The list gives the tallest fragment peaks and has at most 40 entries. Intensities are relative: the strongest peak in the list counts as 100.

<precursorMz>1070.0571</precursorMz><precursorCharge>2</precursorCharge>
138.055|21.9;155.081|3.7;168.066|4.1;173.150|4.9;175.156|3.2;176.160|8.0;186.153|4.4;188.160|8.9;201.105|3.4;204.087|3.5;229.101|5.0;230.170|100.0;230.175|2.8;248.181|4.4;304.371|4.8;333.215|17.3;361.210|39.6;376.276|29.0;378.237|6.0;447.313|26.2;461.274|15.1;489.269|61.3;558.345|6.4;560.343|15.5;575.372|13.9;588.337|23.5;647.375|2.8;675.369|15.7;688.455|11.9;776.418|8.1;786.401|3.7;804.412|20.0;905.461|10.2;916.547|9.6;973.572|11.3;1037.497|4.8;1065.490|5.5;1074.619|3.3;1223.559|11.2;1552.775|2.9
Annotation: 230.17: intact tag; 489.27: b2; 361.21: b1; 376.28: y1; 447.31: y2; 588.34: b3; 804.41: b5; 333.22: a1; 675.37: b4; 560.34: a3; 461.27: a2; 575.37: y3; 688.46: y4; 973.57: y7; 1223.56: b9; 905.46: b6; 916.55: y6; 776.42: a5; 558.35: y3-17; 1065.49: b7; 229.10: internal-PM; 1037.50: a7; 155.08: internal-GP; 786.40: b5-18; 201.11: internal-PM-28; 1074.62: y8; 647.38: a4
Putative peptide: [+229.1629]-MQVSETC[+57.0215]TGPMLQAK[+229.1629] (0.99)
Formula: C84[13C]8H157N21[15N]2O28S3 | Monoisotopic mass: 2138.0940 Da | Precursor error: +2.7 ppm | Share of listed intensity explained: 86% | Residues the ladder does not order: P10-M11

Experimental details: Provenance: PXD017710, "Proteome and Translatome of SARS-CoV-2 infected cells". The sample was taken from Homo sapiens. Experimental condition: run type: fraction series; material: cells; fraction: 5. Digested with trypsin. Measured on Q Exactive HF (HCD).